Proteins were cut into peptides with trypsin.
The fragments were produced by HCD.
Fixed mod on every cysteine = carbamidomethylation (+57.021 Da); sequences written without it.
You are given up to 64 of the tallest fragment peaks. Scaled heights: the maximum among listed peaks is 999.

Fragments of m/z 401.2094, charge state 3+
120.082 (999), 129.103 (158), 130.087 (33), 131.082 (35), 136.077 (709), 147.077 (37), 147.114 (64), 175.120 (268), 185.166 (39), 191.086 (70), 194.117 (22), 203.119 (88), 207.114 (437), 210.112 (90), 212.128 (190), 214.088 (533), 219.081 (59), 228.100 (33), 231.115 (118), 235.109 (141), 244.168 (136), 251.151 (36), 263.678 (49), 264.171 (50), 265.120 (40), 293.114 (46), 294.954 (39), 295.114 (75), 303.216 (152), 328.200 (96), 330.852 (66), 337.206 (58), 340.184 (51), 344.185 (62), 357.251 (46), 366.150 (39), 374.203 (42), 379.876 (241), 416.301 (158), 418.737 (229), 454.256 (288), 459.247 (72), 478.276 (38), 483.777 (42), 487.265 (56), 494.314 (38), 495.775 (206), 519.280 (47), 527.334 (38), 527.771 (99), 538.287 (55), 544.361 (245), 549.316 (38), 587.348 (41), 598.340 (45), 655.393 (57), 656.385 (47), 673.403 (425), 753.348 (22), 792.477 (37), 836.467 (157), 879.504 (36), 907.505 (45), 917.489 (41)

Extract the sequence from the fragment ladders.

Precursor at m/z 401.2094 and 3+, hence neutral mass 1200.606 Da.

In the y series, reading runs from the C-terminus and begins at water plus a proton (19.018):
y1 175.120: +156.102 = R
y2 303.216: +128.096 = K
y3 416.301: +113.085 = L/I
y4 544.361: +128.060 = Q
y5 673.403: +129.042 = E
y6 836.467: +163.064 = Y
y7 907.505: +71.038 = A
From the last y ion up to MH+: 294.11 = a mass that would fit F + M(+15.99), or M + Y

b ladder, read from the N-terminal end, beginning with a proton (1.007):
b2 295.114: +294.107 = a mass that would fit F + M(+15.99), or M + Y
b3 366.150: +71.036 = A

From these steps alone: <294.107>AYEQLKR. L stands for leucine or isoleucine, which have the same mass.

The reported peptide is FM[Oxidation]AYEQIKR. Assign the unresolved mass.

294.107: FM[Oxidation], 294.104 by calculation
The whole peptide comes to 1200.596 Da, against 1200.606 measured.

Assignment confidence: 99%
Fragment assignments: 120.082 F immonium, 136.077 Y immonium, 175.120 y1, 191.086 int M[Oxidation]A-CO, 207.114 int AY-CO, 219.081 int M[Oxidation]A, 231.115 b2-CH4SO, 235.109 int AY, 264.171 y4-NH3++, 265.120 int YE-CO, 293.114 int YE, 295.114 b2, 303.216 y2, 328.200 y5-H2O++, 337.206 y5++, 366.150 b3, 379.876 parent-CH4SO+++, 416.301 y3, 418.737 y6++, 454.256 y7++, 495.775 y8-CH4SO++, 527.334 y4-NH3, 527.771 y8++, 544.361 y4, 655.393 y5-H2O, 673.403 y5, 836.467 y6, 907.505 y7